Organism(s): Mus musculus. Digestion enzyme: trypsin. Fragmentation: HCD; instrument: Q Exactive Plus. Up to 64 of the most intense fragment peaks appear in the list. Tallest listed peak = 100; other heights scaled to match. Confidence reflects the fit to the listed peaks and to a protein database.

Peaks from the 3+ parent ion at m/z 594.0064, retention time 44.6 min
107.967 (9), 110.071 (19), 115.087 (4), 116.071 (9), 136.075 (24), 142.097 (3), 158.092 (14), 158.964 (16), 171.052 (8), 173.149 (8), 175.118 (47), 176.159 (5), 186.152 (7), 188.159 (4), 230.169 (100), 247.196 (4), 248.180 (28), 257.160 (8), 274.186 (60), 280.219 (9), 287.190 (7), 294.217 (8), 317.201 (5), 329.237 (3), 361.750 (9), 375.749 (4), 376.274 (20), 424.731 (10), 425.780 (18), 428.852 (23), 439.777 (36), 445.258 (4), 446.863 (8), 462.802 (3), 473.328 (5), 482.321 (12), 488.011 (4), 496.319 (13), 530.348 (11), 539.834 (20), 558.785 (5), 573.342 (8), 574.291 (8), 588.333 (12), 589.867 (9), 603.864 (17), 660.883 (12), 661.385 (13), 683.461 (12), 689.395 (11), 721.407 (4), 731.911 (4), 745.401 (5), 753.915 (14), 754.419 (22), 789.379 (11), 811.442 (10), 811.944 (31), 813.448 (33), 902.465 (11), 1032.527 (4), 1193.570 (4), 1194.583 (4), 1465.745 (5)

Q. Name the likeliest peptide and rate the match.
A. (+229.16)-K(+229.16)YQISQNGEVR (prob. 99%)

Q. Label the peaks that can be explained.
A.
* 136.075 = Y immonium
* 158.092 = y1-NH3
* 175.118 = y1
* 230.169 = cleaved tag
* 257.160 = y2-NH3
* 274.186 = y2
* 294.217 = b1²⁺
* 375.749 = b2²⁺
* 439.777 = b3²⁺
* 496.319 = b4²⁺
* 539.834 = b5²⁺
* 574.291 = y5
* 588.333 = precursor-NH3³⁺
* 603.864 = b6²⁺
* 660.883 = b7²⁺
* 661.385 = b7²⁺ M+1
* 689.395 = b8²⁺
* 745.401 = b9-NH3²⁺
* 753.915 = b9²⁺
* 754.419 = b9²⁺ M+1
* 789.379 = y7
* 902.465 = y8

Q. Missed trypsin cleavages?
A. Number missed: 1, directly after K1.

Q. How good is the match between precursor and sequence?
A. The calculated m/z comes out at 594.0088, for an error of -4.0 ppm.

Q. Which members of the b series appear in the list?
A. b1, b2, b3, b4, b5, b6, b7, b8 and b9.